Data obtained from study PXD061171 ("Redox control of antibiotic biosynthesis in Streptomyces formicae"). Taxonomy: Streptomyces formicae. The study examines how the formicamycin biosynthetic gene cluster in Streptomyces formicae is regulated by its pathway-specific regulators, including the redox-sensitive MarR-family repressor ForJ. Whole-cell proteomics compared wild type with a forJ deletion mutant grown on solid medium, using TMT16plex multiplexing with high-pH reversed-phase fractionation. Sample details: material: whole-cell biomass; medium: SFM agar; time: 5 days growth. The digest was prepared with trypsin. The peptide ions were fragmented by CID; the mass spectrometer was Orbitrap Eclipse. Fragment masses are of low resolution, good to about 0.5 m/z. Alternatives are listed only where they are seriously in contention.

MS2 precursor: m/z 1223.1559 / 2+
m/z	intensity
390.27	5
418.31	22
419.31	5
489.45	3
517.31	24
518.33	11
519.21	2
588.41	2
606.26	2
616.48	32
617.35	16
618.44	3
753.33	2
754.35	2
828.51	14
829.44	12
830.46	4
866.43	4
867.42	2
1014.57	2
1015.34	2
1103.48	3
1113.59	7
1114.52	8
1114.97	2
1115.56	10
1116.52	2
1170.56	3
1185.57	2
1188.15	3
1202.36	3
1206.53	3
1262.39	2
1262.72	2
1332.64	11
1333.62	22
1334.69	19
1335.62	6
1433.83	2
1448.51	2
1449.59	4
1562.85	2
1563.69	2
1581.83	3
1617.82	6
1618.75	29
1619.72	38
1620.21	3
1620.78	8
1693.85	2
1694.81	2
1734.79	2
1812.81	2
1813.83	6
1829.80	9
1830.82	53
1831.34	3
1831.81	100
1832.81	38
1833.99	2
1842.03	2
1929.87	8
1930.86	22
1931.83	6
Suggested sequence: [TMTpro]-LVVPDGLDAFTFLFSESAGR (secure)
Mods: a TMTpro tag on the N-terminus | Formula: C107[13C]7H174N24[15N]2O33 | Calculated mass: 2444.2912 Da | Precursor error: +2.5 ppm | Matched intensity: 27% | Cleavages seen: 10 of 19 | From protein: Phosphoribosylformylglycinamidine synthase subunit PurL (purL, A0A291QBA2) | Residues: 669-688 | Species: Streptomyces formicae
What each peak is: [(418.31, "b1"), (419.31, "b1 isotope"), (489.45, "a2"), (517.31, "b2"), (519.21, "y5"), (588.41, "a3"), (606.26, "y6"), (616.48, "b3"), (617.35, "b3 isotope"), (753.33, "y7"), (828.51, "b5"), (866.43, "y8"), (1113.59, "b8"), (1114.52, "y10"), (1332.64, "y12"), (1562.85, "b12-NH3"), (1563.69, "b12-NH3 isotope"), (1617.82, "y15"), (1812.81, "y17-NH3"), (1829.80, "y17")]